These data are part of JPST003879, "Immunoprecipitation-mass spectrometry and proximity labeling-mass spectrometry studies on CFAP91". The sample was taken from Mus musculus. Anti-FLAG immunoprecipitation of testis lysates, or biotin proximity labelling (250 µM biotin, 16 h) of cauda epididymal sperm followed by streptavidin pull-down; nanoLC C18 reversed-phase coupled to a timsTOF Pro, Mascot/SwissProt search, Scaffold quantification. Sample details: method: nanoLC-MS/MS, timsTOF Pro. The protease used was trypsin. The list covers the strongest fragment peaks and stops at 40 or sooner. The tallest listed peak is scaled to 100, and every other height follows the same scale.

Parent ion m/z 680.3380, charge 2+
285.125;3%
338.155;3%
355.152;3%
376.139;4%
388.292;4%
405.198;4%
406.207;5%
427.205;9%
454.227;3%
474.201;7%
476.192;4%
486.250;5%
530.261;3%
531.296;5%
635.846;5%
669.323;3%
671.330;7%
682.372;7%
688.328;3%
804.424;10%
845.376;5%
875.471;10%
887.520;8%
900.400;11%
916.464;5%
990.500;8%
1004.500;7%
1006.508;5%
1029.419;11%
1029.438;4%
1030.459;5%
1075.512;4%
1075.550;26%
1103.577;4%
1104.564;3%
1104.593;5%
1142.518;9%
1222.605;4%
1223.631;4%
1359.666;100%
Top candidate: HFAAEIC(+57.02)AEIAK [firm, 99%]
Modifications: carbamidomethylation on C7 | Elemental formula: C60H94N16O18S | Explained intensity: 60% | Cleavages seen: 9 of 11 | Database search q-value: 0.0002 | From protein: Tetratricopeptide repeat protein 21B (Ttc21b, Q0HA38) | Organism: Mus musculus | Observed mass: 1358.661 Da | Stretches of unproven order: C7-A8, A11-K12
Explained peaks: precursor (1359.67), y10 (1075.55), b8 (900.40), y7 (804.42), b4 (427.21), b10 (1142.52), y9 (1004.50), precursor-H2O(2+) (671.33), int(AEIC(+57.02)) (474.20), b9 (1029.44), y11 (1222.61), b6 (669.32), b3-H2O (338.16)